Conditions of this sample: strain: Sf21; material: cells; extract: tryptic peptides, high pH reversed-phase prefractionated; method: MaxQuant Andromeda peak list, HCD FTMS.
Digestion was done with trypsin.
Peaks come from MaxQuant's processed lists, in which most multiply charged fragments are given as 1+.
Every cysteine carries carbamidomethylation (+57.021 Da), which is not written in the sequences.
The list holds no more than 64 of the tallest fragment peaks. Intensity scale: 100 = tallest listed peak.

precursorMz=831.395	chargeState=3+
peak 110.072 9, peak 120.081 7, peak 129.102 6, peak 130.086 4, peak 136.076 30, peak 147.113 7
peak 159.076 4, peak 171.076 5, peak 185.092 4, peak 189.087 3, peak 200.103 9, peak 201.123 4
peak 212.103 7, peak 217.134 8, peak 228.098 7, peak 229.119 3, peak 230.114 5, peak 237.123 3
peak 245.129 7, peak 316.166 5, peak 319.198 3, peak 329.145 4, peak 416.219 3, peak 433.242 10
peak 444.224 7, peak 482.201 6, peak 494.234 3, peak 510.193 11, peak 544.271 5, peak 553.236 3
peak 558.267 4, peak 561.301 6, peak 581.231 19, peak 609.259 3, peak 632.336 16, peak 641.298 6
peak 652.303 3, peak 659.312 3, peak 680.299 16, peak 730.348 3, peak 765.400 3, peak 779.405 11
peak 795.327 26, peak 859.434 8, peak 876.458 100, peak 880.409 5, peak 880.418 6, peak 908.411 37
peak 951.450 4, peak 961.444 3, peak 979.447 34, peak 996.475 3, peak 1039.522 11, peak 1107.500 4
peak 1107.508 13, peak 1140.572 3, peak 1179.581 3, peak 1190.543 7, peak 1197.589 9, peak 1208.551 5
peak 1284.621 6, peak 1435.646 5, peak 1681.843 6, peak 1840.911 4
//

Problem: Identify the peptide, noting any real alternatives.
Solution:
1. ADDAHAVDLAQTSGTYPFAQNTAK | 99%

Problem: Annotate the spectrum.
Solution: 110.07 is immonium H, 120.08 is immonium F, 129.10 is y1-18, 130.09 is y1-17, 136.08 is immonium Y, 147.11 is y1, 159.08 is a2, 171.08 is int. TS-18, 189.09 is int. TS, 200.10 is int. AQ, 201.12 is y2-17, 212.10 is int. QT-18, 217.13 is int. PF-28, 229.12 is int. DL, 230.11 is int. QT, 245.13 is int. PF, 316.17 is int. PFA, 319.20 is y3, 433.24 is y4, 444.22 is int. PFAQ, 482.20 is a5, 510.19 is b5, 544.27 is y5-17, 553.24 is a6, 558.27 is int. PFAQN, 561.30 is y5, 581.23 is b6, 632.34 is y6, 652.30 is a7, 659.31 is int. PFAQNT, 680.30 is b7, 779.41 is y7, 795.33 is b8, 859.43 is y8-17, 876.46 is y8, 880.42 is a9, 908.41 is b9, 951.45 is a10, 961.44 is b10-18, 979.45 is b10, 1039.52 is y9, 1107.51 is b11, 1140.57 is y10, 1179.58 is y11-18, 1190.54 is b12-18, 1197.59 is y11, 1208.55 is b12, 1284.62 is y12, 1435.65 is b15-18